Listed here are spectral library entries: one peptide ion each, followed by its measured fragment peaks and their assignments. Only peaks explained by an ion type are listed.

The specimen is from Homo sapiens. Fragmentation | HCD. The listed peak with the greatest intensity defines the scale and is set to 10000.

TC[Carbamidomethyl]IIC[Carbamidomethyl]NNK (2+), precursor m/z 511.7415
129.103 = 2527 "y(1)-H2O"
130.087 = 584 "y(1)-NH3"
133.044 = 1406 "immonium C(cam)"
147.113 = 743 "y(1)"
199.181 = 635 "II-CO internal"
227.176 = 373 "II internal"
234.091 = 2754 "a(2)"
244.076 = 350 "b(2)-H2O"
244.130 = 495 "y(2)-NH3"
246.128 = 3080 "C[Carbamidomethyl]I-CO internal"
261.157 = 1581 "y(2)"
262.086 = 10000 "b(2)"
274.123 = 1871 "C[Carbamidomethyl]I internal"
275.082 = 1085 "C[Carbamidomethyl]N internal"
324.661 = 182 "y(5)++"
358.173 = 764 "y(3)-NH3"
375.171 = 1827 "b(3)"
375.200 = 2696 "y(3)"
387.207 = 1008 "C[Carbamidomethyl]II internal"
388.165 = 360 "IC[Carbamidomethyl]N internal"
389.125 = 867 "C[Carbamidomethyl]NN internal"
461.219 = 477 "y(7)++"
517.219 = 357 "y(4)-H2O"
518.204 = 1893 "y(4)-NH3"
535.231 = 7152 "y(4)"
631.288 = 769 "y(5)-NH3"
648.315 = 9389 "y(5)"
744.375 = 634 "y(6)-NH3"
761.399 = 7545 "y(6)"
921.430 = 894 "y(7)"
Confidence: confident